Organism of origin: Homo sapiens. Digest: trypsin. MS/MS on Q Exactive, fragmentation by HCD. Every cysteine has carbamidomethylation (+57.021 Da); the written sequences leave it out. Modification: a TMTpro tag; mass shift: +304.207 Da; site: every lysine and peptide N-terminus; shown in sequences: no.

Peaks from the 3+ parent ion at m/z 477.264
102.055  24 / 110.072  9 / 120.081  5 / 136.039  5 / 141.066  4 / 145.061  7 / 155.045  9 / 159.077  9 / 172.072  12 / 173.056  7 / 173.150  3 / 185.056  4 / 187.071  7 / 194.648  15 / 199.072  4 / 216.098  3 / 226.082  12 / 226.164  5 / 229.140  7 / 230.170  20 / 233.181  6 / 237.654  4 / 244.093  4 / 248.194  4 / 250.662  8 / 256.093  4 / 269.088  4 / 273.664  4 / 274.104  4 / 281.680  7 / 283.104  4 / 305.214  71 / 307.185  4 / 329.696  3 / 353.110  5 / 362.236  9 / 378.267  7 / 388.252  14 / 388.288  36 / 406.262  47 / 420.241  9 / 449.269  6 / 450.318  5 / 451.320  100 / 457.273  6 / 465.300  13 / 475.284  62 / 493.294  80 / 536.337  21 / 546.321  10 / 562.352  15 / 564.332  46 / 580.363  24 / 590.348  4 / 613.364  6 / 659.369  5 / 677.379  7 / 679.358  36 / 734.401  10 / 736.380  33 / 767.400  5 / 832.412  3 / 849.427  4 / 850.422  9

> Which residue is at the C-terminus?
It is lysine (K).

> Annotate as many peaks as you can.
y1 +K: 451.320
y1^2: 226.164
y2 +E: 580.363
b1 +T: 406.262
b2 +S: 493.294
b3 +A: 564.332
b4 +D: 679.358
b5 +G: 736.380
b6 +N: 850.422
y2-H2O: 562.352
y2-H2O^2: 281.680
y3-NH3: 677.379
y4-NH3: 734.401
y5-NH3: 849.427
b2-H2O: 475.284
b3-H2O: 546.321
b6-H2O: 832.412
a1: 378.267
a2: 465.300
a3: 536.337
int SA-H2O: 141.066
int DG-CO: 145.061
int SA: 159.077
int GN: 172.072
int DG: 173.056
int AD: 187.071
int NE-CO: 216.098
int NE-H2O: 226.082
int NE: 244.093
int SAD-H2O: 256.093
int SAD: 274.104
imm E: 102.055
cleaved tag: 305.214

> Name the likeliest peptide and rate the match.
TSADGNEK, confident, 99%

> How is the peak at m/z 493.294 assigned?
The identity of the m/z 493.294 peak is b2: the first 2 residues (TS), charge 1+.

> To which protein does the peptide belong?
14-3-3 protein gamma (YWHAG, P61981), residues 70 to 77.

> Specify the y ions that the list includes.
y1 and y2.